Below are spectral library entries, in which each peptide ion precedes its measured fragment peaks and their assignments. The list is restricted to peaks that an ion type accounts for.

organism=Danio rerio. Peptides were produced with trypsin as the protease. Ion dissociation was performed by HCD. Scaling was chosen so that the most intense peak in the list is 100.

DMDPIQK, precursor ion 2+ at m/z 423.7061
101.071 19 imm. Q
104.053 12 imm. M
129.103 27 y1-H2O
130.087 29 y1-NH3
147.113 61 y1
219.081 100 a2
229.065 6 b2-H2O
243.159 5 y4++
247.075 21 b2
257.162 17 y2-H2O
258.146 27 y2-NH3
275.172 26 y2
326.172 6 int DPI
339.203 15 int PIQ
362.102 6 b3
388.256 10 y3
454.232 5 int DPIQ
485.310 72 y4
600.337 34 y5
Assignment confidence: firm

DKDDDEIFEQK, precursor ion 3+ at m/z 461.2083
147.113 20 y1
226.119 14 b2-H2O
231.062 4 int DD
233.165 5 int IF-CO
240.099 7 int EQ-H2O
244.130 9 b2
245.077 6 int DE
249.124 15 int FE-CO
257.161 30 y2-H2O
258.109 6 int EQ
258.145 50 y2-NH3
261.161 4 int IF
275.172 36 y2
276.145 8 y4++
277.119 18 int FE
341.142 5 b3-H2O
346.089 7 int DDD
359.157 14 b3
386.204 38 y3-H2O
404.215 18 y3
405.178 9 int FEQ
456.173 6 b4-H2O
474.184 34 b4
475.133 9 int DDDE
534.256 8 y4-NH3
551.284 100 y4
571.201 10 b5-H2O
589.211 40 b5
664.368 13 y5
690.259 6 a6
700.244 17 b6-H2O
718.254 36 b6
831.339 4 b7
Assignment confidence: firm

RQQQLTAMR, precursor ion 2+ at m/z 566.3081
157.109 12 y1-H2O
158.093 9 y1-NH3
175.091 2 int AM-CO
175.119 42 y1
203.085 2 int AM
268.141 3 b2-NH3
271.146 3 b4++
285.169 2 b2
289.134 12 y2-NH3
306.160 2 y2
360.171 5 y3-NH3
369.207 7 b6-H2O++
377.198 2 y3
378.213 4 b6++
404.726 3 b7-H2O++
413.228 3 b3
461.219 2 y4-NH3
478.245 4 y4
513.290 1 a4
524.259 2 b4-NH3
541.285 6 b4
557.302 10 p-H2O++
557.794 100 p-NH3++
591.330 4 y5
626.375 4 a5
637.341 2 b5-NH3
654.370 7 b5
719.389 5 y6
727.424 2 a6
737.406 4 b6-H2O
738.393 3 b6-NH3
755.417 9 b6
798.460 7 a7
808.444 1 b7-H2O
809.428 6 b7-NH3
826.455 19 b7
830.422 2 y7-NH3
847.448 12 y7
929.500 17 a8
940.468 4 b8-NH3
957.496 19 b8
975.506 22 y8
Assignment confidence: firm

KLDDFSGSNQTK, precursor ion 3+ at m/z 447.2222
145.061 12 int SG
147.113 30 y1
202.083 5 int SN
212.103 4 int QT-H2O
214.192 5 a2
229.119 4 int LD
230.113 5 int QT
230.151 7 y2-H2O
235.109 7 int FS
242.187 6 b2
243.110 13 int NQ
248.161 26 y2
308.657 10 y6-H2O++
339.203 7 b3-H2O
340.188 5 b3-NH3
344.147 8 int LDD
344.670 8 b6-H2O++
352.174 6 y7-H2O++
357.214 30 b3
358.211 11 y3-H2O
359.193 18 y3-NH3
376.220 10 y3
378.131 4 int DDF
444.247 6 a4
454.230 11 b4-H2O
455.214 14 b4-NH3
472.242 100 b4
490.264 28 y4
559.282 4 y5-H2O
560.271 5 y5-NH3
577.296 29 y5
591.315 17 a5
601.301 8 b5-H2O
616.305 19 y6-H2O
619.310 32 b5
634.318 78 y6
688.328 4 b6-H2O
703.339 17 y7-H2O
706.341 4 b6
721.349 29 y7
763.367 4 b7
Assignment confidence: firm

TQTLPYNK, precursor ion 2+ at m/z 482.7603
101.071 7 imm. Q
129.103 26 y1-H2O
130.087 8 y1-NH3
136.076 6 imm. Y
147.113 16 y1
187.145 11 int TL-CO
202.119 5 a2
212.104 8 b2-H2O
213.088 5 b2-NH3
215.140 4 int TL
230.114 41 b2
233.129 11 int PY-CO
244.130 7 y2-NH3
261.125 11 int PY
261.156 32 y2
313.152 12 b3-H2O
314.135 3 b3-NH3
331.162 9 b3
375.167 16 int PYN
423.230 5 y7-H2O++
424.220 9 y3
426.237 3 b4-H2O
503.261 5 y4-H2O
504.246 11 y4-NH3
521.273 100 y4
634.358 25 y5
735.406 26 y6
846.438 8 y7-NH3
Assignment confidence: firm